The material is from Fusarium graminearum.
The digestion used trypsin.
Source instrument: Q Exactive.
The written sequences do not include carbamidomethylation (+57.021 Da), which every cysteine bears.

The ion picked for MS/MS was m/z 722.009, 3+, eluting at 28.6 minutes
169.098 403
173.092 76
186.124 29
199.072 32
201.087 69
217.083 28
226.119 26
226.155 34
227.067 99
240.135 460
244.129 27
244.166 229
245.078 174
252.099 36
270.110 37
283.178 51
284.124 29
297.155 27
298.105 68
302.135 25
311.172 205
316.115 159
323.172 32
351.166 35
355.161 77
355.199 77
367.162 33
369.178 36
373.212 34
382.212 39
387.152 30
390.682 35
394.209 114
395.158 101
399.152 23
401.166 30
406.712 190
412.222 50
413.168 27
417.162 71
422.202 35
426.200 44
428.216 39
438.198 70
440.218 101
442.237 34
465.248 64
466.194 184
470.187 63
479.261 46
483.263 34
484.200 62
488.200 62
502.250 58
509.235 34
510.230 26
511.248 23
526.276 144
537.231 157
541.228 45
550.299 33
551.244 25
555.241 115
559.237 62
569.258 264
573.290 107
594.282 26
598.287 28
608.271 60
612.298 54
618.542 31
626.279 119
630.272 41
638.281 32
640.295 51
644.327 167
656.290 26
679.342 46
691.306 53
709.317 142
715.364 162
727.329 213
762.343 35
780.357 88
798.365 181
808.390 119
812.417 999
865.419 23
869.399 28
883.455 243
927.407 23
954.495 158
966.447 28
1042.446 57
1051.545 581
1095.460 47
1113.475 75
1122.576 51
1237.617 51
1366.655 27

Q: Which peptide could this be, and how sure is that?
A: EDAPAAATAEDAPAAPAAAEEPK
Conf.: 0.99

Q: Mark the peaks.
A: 169.098 is AP internal, 173.092 is AT internal, 201.087 is AE internal, 217.083 is a2, 226.119 is AAT-H2O internal, 226.155 is y2-H2O, 227.067 is b2-H2O, 240.135 is APA internal, 244.129 is AAT internal, 244.166 is y2, 245.078 is b2, 284.124 is DAP internal, 298.105 is b3-H2O, 302.135 is TAE internal, 311.172 is APAA internal, 316.115 is b3, 355.161 is DAPA internal, 355.199 is y3-H2O, 373.212 is y3, 387.152 is AEDA internal, 395.158 is b4-H2O, 401.166 is AAEE internal, 406.712 is y8 2+, 412.222 is PAAAT internal, 413.168 is b4, 417.162 is TAED internal, 440.218 is PAAAE internal, 466.194 is b5-H2O, 479.261 is PAAPAA internal, 502.250 is y4, 526.276 is y11 2+, 537.231 is b6-H2O, 555.241 is b6, 569.258 is PAAAEE internal, 573.290 is y5, 598.287 is a7, 608.271 is b7-H2O, 626.279 is b7, 644.327 is y6, 709.317 is b8-H2O, 715.364 is y7, 727.329 is b8, 780.357 is b9-H2O, 798.365 is b9, 812.417 is y8, 883.455 is y9, 927.407 is b10, 954.495 is y10, 1051.545 is y11, 1095.460 is b12-H2O, 1113.475 is b12, 1122.576 is y12, 1237.617 is y13, 1366.655 is y14

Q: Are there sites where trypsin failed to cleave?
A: None present.